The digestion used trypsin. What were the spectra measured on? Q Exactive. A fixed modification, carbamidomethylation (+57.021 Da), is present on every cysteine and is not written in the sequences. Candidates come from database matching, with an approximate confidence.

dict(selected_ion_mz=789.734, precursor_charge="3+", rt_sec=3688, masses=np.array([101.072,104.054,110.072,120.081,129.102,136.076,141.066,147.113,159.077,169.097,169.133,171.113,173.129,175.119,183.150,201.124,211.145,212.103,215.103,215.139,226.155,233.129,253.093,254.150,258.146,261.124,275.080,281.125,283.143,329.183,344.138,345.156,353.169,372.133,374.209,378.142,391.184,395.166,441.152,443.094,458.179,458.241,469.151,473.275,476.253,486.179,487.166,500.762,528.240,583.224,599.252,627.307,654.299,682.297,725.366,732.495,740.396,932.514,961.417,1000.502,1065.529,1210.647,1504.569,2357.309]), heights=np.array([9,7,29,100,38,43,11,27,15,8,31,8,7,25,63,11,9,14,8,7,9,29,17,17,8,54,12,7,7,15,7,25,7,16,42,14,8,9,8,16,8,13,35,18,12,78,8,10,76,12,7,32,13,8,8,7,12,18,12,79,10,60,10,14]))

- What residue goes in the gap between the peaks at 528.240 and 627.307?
  Observed difference: 99.067. Matching residue: valine (V). Residue mass: 99.068.

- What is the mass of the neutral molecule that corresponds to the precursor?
  It comes to 2366.180 Da, via (m/z − 1.00728) × 3.

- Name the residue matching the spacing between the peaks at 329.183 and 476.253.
  The difference is 147.070, which corresponds to phenylalanine (F), residue mass 147.068.

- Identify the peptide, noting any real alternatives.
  {"GTIGFPGGCNPVPIPYIVHDEK": 0.99}

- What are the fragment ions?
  [(110.072, "Imm-H"), (120.081, "Imm-F"), (129.102, "y1-H2O+"), (136.076, "Imm-Y"), (141.066, "b2-H2O+"), (147.113, "y1+"), (159.077, "b2+"), (171.113, "internal IG"), (183.150, "internal PI-CO"), (211.145, "internal PI"), (212.103, "internal NP"), (215.139, "internal TI"), (233.129, "internal PY-CO"), (253.093, "internal HD"), (254.150, "b3-H2O+"), (258.146, "y2-H2O+"), (261.124, "internal PY"), (275.080, "internal CN"), (329.183, "b4+"), (372.133, "internal CNP"), (374.209, "internal IPY"), (391.184, "y3+"), (458.241, "b5-H2O+"), (473.275, "internal PYIV"), (476.253, "b5+"), (486.179, "internal PGGCN"), (500.762, "y8++"), (528.240, "y4+"), (627.307, "y5+"), (725.366, "internal PYIVHD"), (740.396, "y6+"), (961.417, "b10+"), (1000.502, "y8+"), (1210.647, "y10+")]